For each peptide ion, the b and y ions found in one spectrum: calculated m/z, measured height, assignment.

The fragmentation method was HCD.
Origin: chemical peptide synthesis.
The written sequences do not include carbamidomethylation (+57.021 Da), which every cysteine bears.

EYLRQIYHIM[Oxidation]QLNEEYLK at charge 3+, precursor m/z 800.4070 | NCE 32
147.113 58 y1
260.197 42 y2
293.113 4 b2
423.260 25 y3
552.285 100 b8^2+
562.298 4 b4
608.827 25 b9^2+
648.829 4 y10^2+
681.345 8 y5
682.345 29 b10^2+
690.357 8 b5
717.358 12 y11^2+
746.374 25 b11^2+
795.388 33 y6
798.890 4 y12^2+
802.916 25 b12^2+
803.441 46 b6
859.938 29 b13^2+
908.472 17 y7
924.459 42 b14^2+
966.504 79 b7
988.980 79 b15^2+
1036.531 17 y8
1070.512 33 b16^2+
1103.563 38 b8
1127.054 8 b17^2+
1183.566 25 y9
1216.647 17 b9
1296.650 8 y10

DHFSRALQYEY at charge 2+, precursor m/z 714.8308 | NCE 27
182.081 11 y1
253.093 68 b2
311.124 7 y2
357.670 2 b6^2+
400.162 17 b3
414.212 5 b7^2+
474.187 12 y3
478.241 74 b8^2+
487.194 3 b4
559.773 51 b9^2+
602.246 5 y4
624.294 100 b10^2+
643.295 6 b5
657.317 11 y10^2+
715.330 79 y5
827.416 27 b7
942.468 4 y7
955.474 58 b8
1029.500 25 y8
1118.538 25 b9
1176.568 48 y9
1247.580 12 b10

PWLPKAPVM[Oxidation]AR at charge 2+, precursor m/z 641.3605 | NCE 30
175.119 6 y1
284.139 91 b2
394.726 4 y7^2+
397.223 36 b3
443.252 18 y8^2+
499.794 15 y9^2+
589.313 10 y5
592.834 6 y10^2+
660.350 11 y6
693.408 2 b6
788.445 6 y7
885.497 100 y8
998.582 12 y9

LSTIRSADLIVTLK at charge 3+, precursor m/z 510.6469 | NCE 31
147.113 11 y1
201.123 12 b2
260.197 7 y2
361.245 12 y3
422.730 1 b8^2+
460.313 14 y4
479.272 3 b9^2+
535.814 1 b10^2+
558.343 3 y10^2+
573.397 7 y5
614.885 8 y11^2+
665.409 65 y12^2+
686.481 5 y6
708.925 100 y13^2+
801.508 2 y7
844.452 10 b8
957.536 9 b9
959.577 2 y9
1070.620 3 b10
1270.737 2 b12

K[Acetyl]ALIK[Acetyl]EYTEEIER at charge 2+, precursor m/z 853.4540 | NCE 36
175.119 25 y1
242.150 88 b2
304.162 9 y2
355.234 100 b3
417.246 11 y3
468.318 5 b4
546.288 15 y4
619.799 2 y9^2+
675.331 7 y5
776.378 18 y6
939.442 45 y7
1068.484 62 y8
1238.590 92 y9
1351.674 44 y10
1464.758 26 y11
1535.795 10 y12